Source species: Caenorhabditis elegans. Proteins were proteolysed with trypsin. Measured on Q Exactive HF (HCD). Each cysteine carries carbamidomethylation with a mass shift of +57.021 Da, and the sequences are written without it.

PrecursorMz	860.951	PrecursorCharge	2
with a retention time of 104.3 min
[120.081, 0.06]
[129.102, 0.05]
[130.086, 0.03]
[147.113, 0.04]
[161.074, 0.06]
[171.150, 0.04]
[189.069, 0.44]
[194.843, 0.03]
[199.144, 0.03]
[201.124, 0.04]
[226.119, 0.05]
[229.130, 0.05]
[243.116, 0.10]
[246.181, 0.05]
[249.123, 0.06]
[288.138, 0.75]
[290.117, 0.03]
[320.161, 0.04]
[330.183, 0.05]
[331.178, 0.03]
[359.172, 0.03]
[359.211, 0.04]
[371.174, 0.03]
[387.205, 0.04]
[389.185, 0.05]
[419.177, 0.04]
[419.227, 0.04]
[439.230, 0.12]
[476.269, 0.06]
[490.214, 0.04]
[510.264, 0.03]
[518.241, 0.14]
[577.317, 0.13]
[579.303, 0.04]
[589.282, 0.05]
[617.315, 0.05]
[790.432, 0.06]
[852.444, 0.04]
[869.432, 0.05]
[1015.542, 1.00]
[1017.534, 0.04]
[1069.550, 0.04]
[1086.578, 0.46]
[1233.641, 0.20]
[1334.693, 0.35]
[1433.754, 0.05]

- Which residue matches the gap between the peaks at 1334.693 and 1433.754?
  Measured gap 99.061 versus residue mass 99.068: a match to valine (V).

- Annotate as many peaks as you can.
  147.11  y1 +K
246.18  y2 +V
476.27  y4 +TE
577.32  y5 +T
790.43  y7 +NV
1015.54  y9 +PQ
1086.58  y10 +A
1233.64  y11 +F
1334.69  y12 +T
1433.75  y13 +V
189.07  b2 +GM
288.14  b3 +V
387.21  b4 +V
129.10  y1-H2O
130.09  y1-NH3
1069.55  y10-NH3
617.32  b6-H2O
161.07  a2
359.21  a4
852.44  precursor-NH3++
171.15  int(VV-CO)
199.14  int(VV)
201.12  int(VT)
226.12  int(PQ)
249.12  int(TF)
320.16  int(TFA)
330.18  int(MVV)
419.23  int(VTFA)
439.23  int(PQNV)
120.08  imm(F)

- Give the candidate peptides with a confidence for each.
  GMVVTFAPQNVTTEVK, probability 0.99

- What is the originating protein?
  Elongation factor 1-alpha (eef-1A.1, P53013), residues 275 to 290.